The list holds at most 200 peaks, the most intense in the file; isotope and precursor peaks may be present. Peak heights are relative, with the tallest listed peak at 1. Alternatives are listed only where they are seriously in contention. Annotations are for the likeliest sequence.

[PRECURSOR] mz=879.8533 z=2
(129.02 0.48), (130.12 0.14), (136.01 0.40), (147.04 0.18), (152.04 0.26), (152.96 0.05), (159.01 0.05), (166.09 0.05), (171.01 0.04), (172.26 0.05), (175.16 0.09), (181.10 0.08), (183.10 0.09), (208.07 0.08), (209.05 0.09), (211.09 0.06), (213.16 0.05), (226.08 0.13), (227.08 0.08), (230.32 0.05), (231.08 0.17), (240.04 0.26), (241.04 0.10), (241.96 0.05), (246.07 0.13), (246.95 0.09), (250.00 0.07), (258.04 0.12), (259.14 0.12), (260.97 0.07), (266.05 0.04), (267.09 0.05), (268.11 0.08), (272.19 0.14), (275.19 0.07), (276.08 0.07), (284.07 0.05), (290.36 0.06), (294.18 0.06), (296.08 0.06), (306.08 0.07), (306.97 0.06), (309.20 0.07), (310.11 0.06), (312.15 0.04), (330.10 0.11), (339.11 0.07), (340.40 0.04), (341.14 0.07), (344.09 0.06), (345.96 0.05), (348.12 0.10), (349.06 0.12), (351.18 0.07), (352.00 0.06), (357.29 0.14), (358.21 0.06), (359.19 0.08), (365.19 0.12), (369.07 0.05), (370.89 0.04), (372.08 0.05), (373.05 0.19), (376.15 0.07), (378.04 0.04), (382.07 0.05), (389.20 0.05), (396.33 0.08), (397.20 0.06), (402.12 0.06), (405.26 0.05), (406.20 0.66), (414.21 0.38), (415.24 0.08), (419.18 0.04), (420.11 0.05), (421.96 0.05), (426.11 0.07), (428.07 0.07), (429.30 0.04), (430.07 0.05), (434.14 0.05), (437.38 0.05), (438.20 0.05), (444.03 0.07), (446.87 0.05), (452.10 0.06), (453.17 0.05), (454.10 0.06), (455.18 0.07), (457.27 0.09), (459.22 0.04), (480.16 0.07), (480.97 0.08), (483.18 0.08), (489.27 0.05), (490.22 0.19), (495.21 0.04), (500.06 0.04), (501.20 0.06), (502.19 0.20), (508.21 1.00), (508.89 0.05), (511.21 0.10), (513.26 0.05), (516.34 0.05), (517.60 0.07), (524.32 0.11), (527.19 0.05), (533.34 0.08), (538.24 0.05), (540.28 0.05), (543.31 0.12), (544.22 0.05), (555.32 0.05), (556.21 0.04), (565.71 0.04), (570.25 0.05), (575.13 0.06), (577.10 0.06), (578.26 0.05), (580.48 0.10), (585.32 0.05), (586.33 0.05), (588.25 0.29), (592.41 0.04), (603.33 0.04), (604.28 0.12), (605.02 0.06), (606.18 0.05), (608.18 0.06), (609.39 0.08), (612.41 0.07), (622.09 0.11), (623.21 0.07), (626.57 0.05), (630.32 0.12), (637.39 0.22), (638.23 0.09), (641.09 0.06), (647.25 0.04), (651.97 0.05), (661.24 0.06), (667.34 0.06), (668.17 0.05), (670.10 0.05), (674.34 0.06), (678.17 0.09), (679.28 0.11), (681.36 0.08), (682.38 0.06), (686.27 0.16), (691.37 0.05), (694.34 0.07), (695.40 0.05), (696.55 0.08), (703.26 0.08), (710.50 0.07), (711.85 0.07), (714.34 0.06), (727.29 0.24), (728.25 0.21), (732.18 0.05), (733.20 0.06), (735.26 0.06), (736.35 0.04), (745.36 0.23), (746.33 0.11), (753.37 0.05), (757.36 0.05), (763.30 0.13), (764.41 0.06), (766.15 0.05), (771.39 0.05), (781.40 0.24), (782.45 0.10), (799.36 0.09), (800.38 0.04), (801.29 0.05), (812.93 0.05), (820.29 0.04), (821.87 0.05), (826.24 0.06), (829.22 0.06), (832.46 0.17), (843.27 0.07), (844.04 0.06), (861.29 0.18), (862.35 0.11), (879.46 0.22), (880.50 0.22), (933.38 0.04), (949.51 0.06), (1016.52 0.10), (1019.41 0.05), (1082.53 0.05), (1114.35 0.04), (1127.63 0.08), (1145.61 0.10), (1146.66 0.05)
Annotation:
147.04: y1
357.29: y3
414.21: y4
543.31: y5
630.32: y6
745.36: y7
832.46: y8
686.27: y12^2
259.14: b2
129.02: y1-18
396.33: y4-18
1016.52: y10-98
1145.61: y11-98
714.34: b6-98
829.22: b7-98
231.08: a2
415.24: y4 isotope
544.22: y5 isotope
746.33: y7 isotope
1146.66: y11-98 isotope
Possible identities: {"EEEKES[Phospho]DSDSEGPIK": 0.98}
Mods: phosphorylation on S6
Calculated monoisotopic mass: 1757.6880 Da
Explained intensity: 16%
Cleavages seen: 9 of 14
Species: Mus musculus
Residues whose order the peaks leave open: K4-D7, P13-I14

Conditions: Species of origin: Mus musculus. Mass spectrometer used: Orbitrap Fusion Lumos. Fragment masses are of low resolution, good to about 0.5 m/z.